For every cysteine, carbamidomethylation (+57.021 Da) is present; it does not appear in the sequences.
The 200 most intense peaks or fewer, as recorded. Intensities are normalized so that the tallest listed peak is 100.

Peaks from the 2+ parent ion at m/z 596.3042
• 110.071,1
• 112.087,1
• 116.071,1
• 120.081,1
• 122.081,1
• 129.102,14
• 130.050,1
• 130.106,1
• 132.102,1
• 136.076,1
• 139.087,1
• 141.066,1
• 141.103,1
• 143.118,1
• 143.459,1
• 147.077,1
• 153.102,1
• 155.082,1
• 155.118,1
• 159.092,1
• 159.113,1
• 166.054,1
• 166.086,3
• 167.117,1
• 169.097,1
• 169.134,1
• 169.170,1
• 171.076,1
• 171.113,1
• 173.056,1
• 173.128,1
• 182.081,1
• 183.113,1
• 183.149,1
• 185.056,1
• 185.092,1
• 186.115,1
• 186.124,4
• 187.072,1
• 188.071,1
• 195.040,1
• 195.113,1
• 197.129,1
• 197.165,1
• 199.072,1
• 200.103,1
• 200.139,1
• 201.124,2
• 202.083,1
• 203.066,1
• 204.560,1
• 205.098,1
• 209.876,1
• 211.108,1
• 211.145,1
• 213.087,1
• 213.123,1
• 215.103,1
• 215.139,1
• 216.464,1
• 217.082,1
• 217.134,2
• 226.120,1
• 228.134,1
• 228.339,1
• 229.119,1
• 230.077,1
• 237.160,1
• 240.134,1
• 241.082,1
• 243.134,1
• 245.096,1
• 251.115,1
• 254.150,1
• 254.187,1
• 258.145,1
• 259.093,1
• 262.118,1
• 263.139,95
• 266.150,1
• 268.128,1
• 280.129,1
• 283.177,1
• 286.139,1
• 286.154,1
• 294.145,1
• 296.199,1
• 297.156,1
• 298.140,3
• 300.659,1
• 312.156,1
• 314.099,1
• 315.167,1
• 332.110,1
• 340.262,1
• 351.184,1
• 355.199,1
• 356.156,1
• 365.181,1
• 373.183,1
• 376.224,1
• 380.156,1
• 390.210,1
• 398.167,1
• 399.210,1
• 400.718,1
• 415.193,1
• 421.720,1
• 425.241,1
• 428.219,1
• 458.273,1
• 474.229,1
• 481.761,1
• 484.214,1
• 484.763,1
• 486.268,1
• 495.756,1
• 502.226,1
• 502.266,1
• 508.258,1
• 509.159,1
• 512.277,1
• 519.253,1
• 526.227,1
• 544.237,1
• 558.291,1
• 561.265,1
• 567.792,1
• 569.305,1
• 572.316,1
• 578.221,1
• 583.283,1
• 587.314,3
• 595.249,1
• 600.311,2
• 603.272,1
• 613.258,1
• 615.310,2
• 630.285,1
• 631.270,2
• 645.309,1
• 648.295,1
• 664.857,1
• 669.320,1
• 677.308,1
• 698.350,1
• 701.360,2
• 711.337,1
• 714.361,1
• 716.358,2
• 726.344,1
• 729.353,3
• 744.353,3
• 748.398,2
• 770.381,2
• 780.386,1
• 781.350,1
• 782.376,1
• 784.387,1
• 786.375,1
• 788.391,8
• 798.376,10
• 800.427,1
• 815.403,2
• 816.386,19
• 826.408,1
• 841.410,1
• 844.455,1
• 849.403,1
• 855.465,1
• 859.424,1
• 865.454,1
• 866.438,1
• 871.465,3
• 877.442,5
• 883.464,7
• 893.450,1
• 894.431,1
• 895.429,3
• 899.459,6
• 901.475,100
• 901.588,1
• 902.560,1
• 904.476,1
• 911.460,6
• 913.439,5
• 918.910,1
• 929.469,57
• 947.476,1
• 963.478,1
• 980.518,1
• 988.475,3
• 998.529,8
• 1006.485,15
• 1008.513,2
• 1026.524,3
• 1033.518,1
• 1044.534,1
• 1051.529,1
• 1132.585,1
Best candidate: GKEERESLPF (99%)
Calculated monoisotopic mass: 1190.5932 Da
Precursor mass error: +0.6 ppm
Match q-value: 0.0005
Order not fixed by the main ion series: none
Fragment matches:
901.475,a8
263.139,y2
929.469,b8
816.386,b7
1006.485,y8
798.376,b7-H2O
998.529,a9
788.391,a7
911.460,b8-H2O
877.442,y7
186.124,b2
1026.524,b9
729.353,b6
166.086,y1
298.140,b3-NH3
988.475,y8-H2O
748.398,y6
600.311,b5
701.360,a6
201.124,internal SL
1008.513,b9-H2O
169.097,b2-NH3
120.081,immonium F
376.224,y3
315.167,b3
859.424,y7-H2O
297.156,b3-H2O
502.226,internal ERES
173.128,internal SL-CO
486.268,internal RESL
415.193,internal EER
365.181,b6²⁺
217.082,internal ES
240.134,internal KE-H2O
211.145,internal LP
544.237,internal EERE
183.149,internal LP-CO
572.316,a5
199.072,internal ES-H2O
583.283,b5-NH3
258.145,internal KE
567.792,y9²⁺
183.113,internal SL-H2O
373.183,internal RES
259.093,internal EE
300.659,b5²⁺
711.337,b6-H2O
241.082,internal EE-H2O
112.087,immonium R-NH3

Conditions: Sampled organism(s): Caenorhabditis elegans. The sample: strain: syp-4::ha(ie29); gfp::cosa-1(meIs8); genotype: HA-tagged SYP-4, GFP-tagged COSA-1; material: meiotic nuclei from germline; time: young adult (48 hours after L1); medium: peptone-enriched nematode growth medium with E. coli OP50; treatment: bait: anti-HA antibody (SYP-4::HA); extract: anti-HA immunoprecipitation, in-gel digestion. The proteins underwent chymotrypsin digestion.